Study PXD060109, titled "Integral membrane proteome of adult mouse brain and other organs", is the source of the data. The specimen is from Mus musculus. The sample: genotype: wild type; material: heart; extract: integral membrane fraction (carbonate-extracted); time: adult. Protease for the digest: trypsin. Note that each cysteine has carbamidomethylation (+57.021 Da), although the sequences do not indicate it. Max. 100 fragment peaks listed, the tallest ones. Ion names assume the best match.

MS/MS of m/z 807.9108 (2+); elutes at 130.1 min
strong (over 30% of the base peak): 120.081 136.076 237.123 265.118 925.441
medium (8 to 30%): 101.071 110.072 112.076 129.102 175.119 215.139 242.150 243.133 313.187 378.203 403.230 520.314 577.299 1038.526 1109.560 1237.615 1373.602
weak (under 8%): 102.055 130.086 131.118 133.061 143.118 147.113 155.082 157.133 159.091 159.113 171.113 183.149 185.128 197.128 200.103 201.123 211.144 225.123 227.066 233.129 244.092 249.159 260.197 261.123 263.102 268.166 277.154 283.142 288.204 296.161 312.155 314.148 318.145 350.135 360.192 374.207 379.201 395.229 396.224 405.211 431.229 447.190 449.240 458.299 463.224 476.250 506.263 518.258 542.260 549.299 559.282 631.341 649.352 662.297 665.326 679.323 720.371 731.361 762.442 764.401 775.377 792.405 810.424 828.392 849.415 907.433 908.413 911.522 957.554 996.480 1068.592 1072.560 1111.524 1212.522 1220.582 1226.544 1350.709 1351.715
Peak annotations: 403.230 is y3+, 518.258 is y4+, 665.326 is y5+, 828.392 is y6+, 925.441 is y7+, 463.224 is y7++, 1038.526 is y8+, 1109.560 is y9+, 1237.615 is y10+, 1350.709 is y11+, 265.118 is b2+, 378.203 is b3+, 506.263 is b4+, 577.299 is b5+, 907.433 is y7-H2O+, 908.413 is y7-NH3+, 1220.582 is y10-NH3+, 360.192 is b3-H2O+, 559.282 is b5-H2O+, 237.123 is a2+, 157.133 is int AL-CO, 183.149 is int LP-CO, 185.128 is int AL, 200.103 is int QA, 211.144 is int LP, 233.129 is int PY-CO, 242.150 is int LQ, 249.159 is int YL-CO, 261.123 is int PY, 263.102 is int FD, 277.154 is int YL, 313.187 is int LQA, 374.207 is int LPY, 405.211 is int YLQ, 476.250 is int YLQA, 679.323 is int PYFDR, 792.405 is int PYFDRL, 101.071 is imm Q, 120.081 is imm F, 136.076 is imm Y, 1351.715 is y11+ iso1
Match: TYLQALPYFDRLD (near certain, 99%)
Formula: C76H111N17O22
Calculated mass: 1613.8090 Da
Matched intensity: 64%
From protein: NADH dehydrogenase [ubiquinone] iron-sulfur protein 2, mitochondrial (Ndufs2, Q91WD5)
Protein positions: 128-140
Organism: Mus musculus
Cleavage: one end was not made by the enzyme